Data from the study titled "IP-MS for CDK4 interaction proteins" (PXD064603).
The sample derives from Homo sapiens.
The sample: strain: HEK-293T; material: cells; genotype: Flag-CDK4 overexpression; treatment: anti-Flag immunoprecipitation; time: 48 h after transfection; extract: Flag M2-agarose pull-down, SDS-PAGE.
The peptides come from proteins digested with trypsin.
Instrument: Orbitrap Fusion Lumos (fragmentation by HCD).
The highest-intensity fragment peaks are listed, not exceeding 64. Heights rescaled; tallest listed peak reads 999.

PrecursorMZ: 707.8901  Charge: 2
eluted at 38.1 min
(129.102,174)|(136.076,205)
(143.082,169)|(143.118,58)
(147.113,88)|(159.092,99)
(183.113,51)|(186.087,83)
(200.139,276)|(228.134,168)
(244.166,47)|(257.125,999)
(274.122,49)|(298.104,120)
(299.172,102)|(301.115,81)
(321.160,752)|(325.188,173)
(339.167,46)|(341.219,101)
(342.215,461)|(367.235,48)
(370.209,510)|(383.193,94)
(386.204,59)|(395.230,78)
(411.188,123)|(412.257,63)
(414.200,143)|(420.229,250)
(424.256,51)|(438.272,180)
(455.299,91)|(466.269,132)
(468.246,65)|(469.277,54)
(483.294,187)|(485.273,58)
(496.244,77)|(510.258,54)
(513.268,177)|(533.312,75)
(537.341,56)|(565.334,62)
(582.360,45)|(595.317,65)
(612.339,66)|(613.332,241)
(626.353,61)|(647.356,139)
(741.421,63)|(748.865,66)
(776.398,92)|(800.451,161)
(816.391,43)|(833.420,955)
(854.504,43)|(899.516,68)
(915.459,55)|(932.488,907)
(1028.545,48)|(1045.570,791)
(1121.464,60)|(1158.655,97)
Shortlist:
1) AANILVGENLVC[+71.0371]K (0.90)
Molecular formula: C61H107N17O19S | Theoretical neutral mass: 1413.7650 Da | Precursor error: +0.5 ppm | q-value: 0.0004 | Neutral mass: 1413.766 Da
Assignments:
  129.10 y1-H2O
  143.08 b2
  147.11 y1
  186.09 internal AN
  200.14 internal NI-CO
  228.13 internal NI
  257.13 b3
  274.12 internal VC[+71.0371]
  299.17 internal ANI
  301.12 internal GEN
  321.16 y2
  341.22 internal NIL
  342.22 a4
  370.21 b4
  412.26 internal ANIL
  414.20 internal GENL
  420.23 y3
  455.30 a5
  466.27 b5-NH3
  483.29 b5
  533.31 y4
  565.33 b6-NH3
  582.36 b6
  647.36 y5
  776.40 y6
  816.39 y7-NH3
  833.42 y7
  915.46 y8-NH3
  932.49 y8
  1028.55 y9-NH3
  1045.57 y9
  1158.66 y10